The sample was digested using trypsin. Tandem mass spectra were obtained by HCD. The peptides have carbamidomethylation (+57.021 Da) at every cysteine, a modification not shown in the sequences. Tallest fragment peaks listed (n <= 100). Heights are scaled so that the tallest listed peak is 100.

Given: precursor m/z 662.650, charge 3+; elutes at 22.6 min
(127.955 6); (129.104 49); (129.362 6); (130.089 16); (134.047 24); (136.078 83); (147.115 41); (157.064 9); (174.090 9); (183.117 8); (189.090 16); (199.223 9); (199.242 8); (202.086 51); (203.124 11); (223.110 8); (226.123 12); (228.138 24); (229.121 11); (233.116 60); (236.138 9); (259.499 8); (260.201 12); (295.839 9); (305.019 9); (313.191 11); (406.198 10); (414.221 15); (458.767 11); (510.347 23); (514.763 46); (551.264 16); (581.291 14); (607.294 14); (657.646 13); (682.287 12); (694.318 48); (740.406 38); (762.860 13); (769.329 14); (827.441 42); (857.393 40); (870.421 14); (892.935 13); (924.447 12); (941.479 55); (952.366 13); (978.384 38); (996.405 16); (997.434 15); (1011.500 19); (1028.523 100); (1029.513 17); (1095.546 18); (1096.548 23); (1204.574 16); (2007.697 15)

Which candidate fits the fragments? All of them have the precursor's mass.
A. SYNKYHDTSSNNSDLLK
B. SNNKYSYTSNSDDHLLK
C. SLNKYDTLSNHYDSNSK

Option B. Compare the matched b and y ions: 2 for A, 14 for B and 1 for C.

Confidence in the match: very strong
Explained peaks:
147.115: y1 +K
260.201: y2 +L
510.347: y4 +HL
313.191: y5++ +D
740.406: y6 +D
827.441: y7 +S
414.221: y7++
941.479: y8 +N
1028.523: y9 +S
514.763: y9++
892.935: y15++
202.086: b2 +SN
607.294: b5 +NKY
694.318: b6 +S
857.393: b7 +Y
129.104: y1-H2O
130.089: y1-NH3
924.447: y8-NH3
1011.500: y9-NH3
762.860: y13-H2O++
174.090: a2
189.090: TS internal
136.078: imm. Y